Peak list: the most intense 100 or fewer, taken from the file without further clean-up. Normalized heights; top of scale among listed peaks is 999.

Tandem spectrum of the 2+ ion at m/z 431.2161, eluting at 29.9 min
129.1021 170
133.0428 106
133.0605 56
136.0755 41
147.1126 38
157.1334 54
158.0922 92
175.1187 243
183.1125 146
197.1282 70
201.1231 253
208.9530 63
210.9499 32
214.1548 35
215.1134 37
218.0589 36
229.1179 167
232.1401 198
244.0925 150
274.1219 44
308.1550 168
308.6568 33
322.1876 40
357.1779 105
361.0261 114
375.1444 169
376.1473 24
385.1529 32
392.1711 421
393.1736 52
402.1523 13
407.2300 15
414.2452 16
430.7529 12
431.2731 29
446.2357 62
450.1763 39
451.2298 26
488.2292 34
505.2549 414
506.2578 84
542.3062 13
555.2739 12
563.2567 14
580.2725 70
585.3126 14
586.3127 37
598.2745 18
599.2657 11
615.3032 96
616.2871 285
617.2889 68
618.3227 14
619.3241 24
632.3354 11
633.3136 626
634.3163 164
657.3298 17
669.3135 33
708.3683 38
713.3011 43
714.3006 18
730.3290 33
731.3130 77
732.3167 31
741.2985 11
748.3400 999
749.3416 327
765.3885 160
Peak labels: y1 +R = 175.1187, y2 +G = 232.1401, y3 +C[Carbamidomethyl] = 392.1711, y4 +L = 505.2549, y5 +Q = 633.3136, y6 +D = 748.3400, b2 +ID = 229.1179, b3 +Q = 357.1779, y1-NH3 = 158.0922, y2-NH3 = 215.1134, y3-NH3 = 375.1444, y4-NH3 = 488.2292, y5-NH3 = 616.2871, y6-H2O = 730.3290, y6-NH3 = 731.3130, a2 = 201.1231, C[Carbamidomethyl]G internal = 218.0589, DQ internal = 244.0925, LC[Carbamidomethyl] internal = 274.1219, imm. C(cam) = 133.0428, y3-NH3 isotope = 376.1473, y3 isotope = 393.1736, y4 isotope = 506.2578, y5-NH3 isotope = 617.2889, y5 isotope = 634.3163, y6-NH3 isotope = 732.3167, y6 isotope = 749.3416
Rank 1: IDQLC[Carbamidomethyl]GR
ID confidence: 99%
Mods: carbamidomethylation on C5; Elemental formula: C34H60N12O12S; Mass error: +0.2 ppm; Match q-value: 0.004; Precursor neutral mass: 860.418 Da; Order not fixed by the main ion series: none

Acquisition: The study's record names Homo sapiens and Mus musculus. Cleaved with trypsin. The instrument was Orbitrap Exploris 480.